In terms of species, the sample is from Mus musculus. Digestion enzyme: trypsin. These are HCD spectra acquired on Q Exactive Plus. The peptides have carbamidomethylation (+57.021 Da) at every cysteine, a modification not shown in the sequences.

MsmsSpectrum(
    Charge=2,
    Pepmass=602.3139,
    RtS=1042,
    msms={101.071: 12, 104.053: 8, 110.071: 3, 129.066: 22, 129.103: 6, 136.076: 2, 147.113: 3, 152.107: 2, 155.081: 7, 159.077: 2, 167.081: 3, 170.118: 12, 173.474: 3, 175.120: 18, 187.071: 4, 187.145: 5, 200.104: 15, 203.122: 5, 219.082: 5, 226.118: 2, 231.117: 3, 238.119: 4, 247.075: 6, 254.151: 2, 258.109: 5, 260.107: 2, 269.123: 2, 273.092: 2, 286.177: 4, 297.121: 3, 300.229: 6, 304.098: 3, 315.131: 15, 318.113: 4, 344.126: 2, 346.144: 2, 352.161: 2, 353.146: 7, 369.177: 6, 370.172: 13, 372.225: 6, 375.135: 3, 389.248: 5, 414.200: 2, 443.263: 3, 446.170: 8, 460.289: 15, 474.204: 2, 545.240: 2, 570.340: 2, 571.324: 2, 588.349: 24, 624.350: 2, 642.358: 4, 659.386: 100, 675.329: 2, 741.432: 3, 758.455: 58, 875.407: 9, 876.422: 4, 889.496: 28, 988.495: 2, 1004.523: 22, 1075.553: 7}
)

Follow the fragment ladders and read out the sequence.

The precursor ion at m/z 602.3139 carries charge 2+, so its neutral mass is 1202.613 Da.

The y series is read from the C-terminus and starts from water plus a proton (19.018):
y1 175.120: +156.102 = R
y 389.248: +214.128 = a gap consistent with L/I + T
y 460.289: +71.041 = A
y 588.349: +128.060 = Q
y 659.386: +71.037 = A
y 758.455: +99.069 = V
y 889.496: +131.041 = M
y 1004.523: +115.027 = D
y 1075.553: +71.030 = A
Whole peptide (MH+) minus the last y ion: 128.07 = a gap consistent with Q, or A + G

b-ion ladder, read starting at the N-terminus, from a single proton (1.007):
b 129.066: +128.059 = a gap consistent with Q, or A + G
b 200.104: +71.038 = A
b 315.131: +115.027 = D
b 446.170: +131.039 = M
b 545.240: +99.070 = V

These singly charged ions give only part of the sequence: {128.059}ADMVAQA{214.128}R.

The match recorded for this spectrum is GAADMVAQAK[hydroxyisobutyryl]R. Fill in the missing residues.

- GA: calculated 128.059, observed 128.059
- K[hydroxyisobutyryl]: calculated 214.132, observed 214.128
Whole peptide: calculated 1202.608 Da, measured 1202.613.

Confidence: high, 90%
Peak identities: 101.071 a2, 104.053 immonium M, 129.066 b2, 159.077 AD-CO internal, 175.120 y1, 187.071 AD internal, 200.104 b3, 203.122 MV-CO internal, 219.082 DM-CO internal, 231.117 MV internal, 247.075 DM internal, 258.109 AAD internal, 286.177 AK[hydroxyisobutyryl] internal, 297.121 b4-H2O, 315.131 b4, 318.113 ADM internal, 346.144 DMV internal, 372.225 y2-NH3, 389.248 y2, 443.263 y3-NH3, 446.170 b5, 460.289 y3, 545.240 b6, 570.340 y4-H2O, 571.324 y4-NH3, 588.349 y4, 642.358 y5-NH3, 659.386 y5, 741.432 y6-NH3, 758.455 y6, 889.496 y7, 1004.523 y8, 1075.553 y9